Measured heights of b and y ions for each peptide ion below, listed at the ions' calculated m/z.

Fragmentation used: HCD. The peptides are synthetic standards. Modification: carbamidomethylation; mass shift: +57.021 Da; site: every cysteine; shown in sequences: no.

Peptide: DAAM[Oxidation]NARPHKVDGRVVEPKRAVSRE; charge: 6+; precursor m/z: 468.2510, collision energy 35
```
148.060 0.16 = y1
187.071 0.17 = b2
258.108 0.02 = b3
314.854 0.14 = y8(3+)
359.204 0.02 = y6(2+)
391.194 0.01 = y3
423.251 0.03 = y7(2+)
471.778 0.27 = y8(2+)
475.948 0.01 = y12(3+)
494.955 1.00 = y13(3+)
533.297 0.14 = y14(3+)
536.299 0.03 = y9(2+)
561.299 0.04 = y5
566.320 0.24 = y15(3+)
585.833 0.04 = y10(2+)
609.018 0.08 = y16(3+)
635.367 0.04 = y11(2+)
654.705 0.02 = y17(3+)
687.055 0.04 = y18(3+)
```

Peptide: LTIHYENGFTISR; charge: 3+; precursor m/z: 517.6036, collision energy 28
```
175.119 0.09 = y1
188.121 0.01 = y3(2+)
215.139 0.12 = b2
238.645 0.08 = y4(2+)
262.151 0.21 = y2
312.179 0.04 = y5(2+)
375.235 0.35 = y3
436.219 0.03 = b7(2+)
464.730 0.04 = b8(2+)
465.282 0.05 = b4
476.283 1.00 = y4
612.294 0.08 = y10(2+)
623.351 0.13 = y5
628.345 0.05 = b5
668.836 0.06 = y11(2+)
680.373 0.13 = y6
719.360 0.13 = y12(2+)
757.388 0.08 = b6
794.416 0.04 = y7
871.431 0.04 = b7
923.458 0.01 = y8
928.452 0.28 = b8
1075.521 0.04 = b9
1086.521 0.03 = y9
```

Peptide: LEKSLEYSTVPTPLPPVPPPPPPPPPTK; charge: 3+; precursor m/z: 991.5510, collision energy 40
```
147.113 0.15 = y1
243.134 0.14 = b2
248.160 0.06 = y2
318.689 0.07 = y6(2+)
345.213 0.19 = y3
367.216 0.14 = y7(2+)
415.742 0.26 = y8(2+)
442.266 0.59 = y4
458.261 0.13 = b4
464.269 0.25 = y9(2+)
512.795 0.20 = y10(2+)
539.319 1.00 = y5
561.321 0.13 = y11(2+)
571.345 0.05 = b5
636.372 0.90 = y6
707.908 0.09 = y14(2+)
733.424 0.99 = y7
830.477 0.32 = y8
863.451 0.05 = b7
927.530 0.34 = y9
1150.599 0.06 = b10
```